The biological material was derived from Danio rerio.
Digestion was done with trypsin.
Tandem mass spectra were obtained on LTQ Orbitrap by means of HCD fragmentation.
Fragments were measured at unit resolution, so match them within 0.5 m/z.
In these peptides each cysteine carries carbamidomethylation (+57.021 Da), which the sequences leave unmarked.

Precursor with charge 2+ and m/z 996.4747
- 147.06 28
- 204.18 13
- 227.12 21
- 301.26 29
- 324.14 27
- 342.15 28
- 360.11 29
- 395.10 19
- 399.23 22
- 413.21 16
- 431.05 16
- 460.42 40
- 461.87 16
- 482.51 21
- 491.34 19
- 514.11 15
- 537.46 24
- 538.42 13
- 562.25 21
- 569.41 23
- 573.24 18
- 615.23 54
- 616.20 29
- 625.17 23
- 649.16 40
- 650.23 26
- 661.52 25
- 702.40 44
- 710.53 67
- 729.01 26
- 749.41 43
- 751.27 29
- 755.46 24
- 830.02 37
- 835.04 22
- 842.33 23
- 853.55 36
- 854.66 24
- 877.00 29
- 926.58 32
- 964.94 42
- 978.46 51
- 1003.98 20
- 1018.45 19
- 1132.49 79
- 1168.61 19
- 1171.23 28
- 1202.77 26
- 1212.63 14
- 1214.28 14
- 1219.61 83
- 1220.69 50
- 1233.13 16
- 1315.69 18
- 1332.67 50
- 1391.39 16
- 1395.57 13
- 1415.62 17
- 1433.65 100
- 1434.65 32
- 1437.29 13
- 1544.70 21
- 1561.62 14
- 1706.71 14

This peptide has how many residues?
The peptide is 18 residues long.

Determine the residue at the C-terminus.
Lysine, written K.

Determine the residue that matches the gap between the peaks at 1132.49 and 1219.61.
The residue matching the gap of 87.12 is serine (S), residue mass 87.03.

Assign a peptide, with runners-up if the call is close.
EETAQTLSNNTTSPEEIK [99%]

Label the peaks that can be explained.
1433.65 = y13; 1219.61 = y11; 1132.49 = y10; 615.23 = y5; 1332.67 = y12; 1220.69 = y11 M+1; 702.40 = y6; 1434.65 = y13 M+1; 360.11 = b3; 147.06 = y1; 342.15 = b3-H2O; 755.46 = b7-H2O; 842.33 = b8-H2O; 1544.70 = y14-NH3; 1018.45 = y9; 1315.69 = y12-NH3; 1415.62 = y13-H2O; 413.21 = b4-H2O; 431.05 = b4; 1561.62 = y14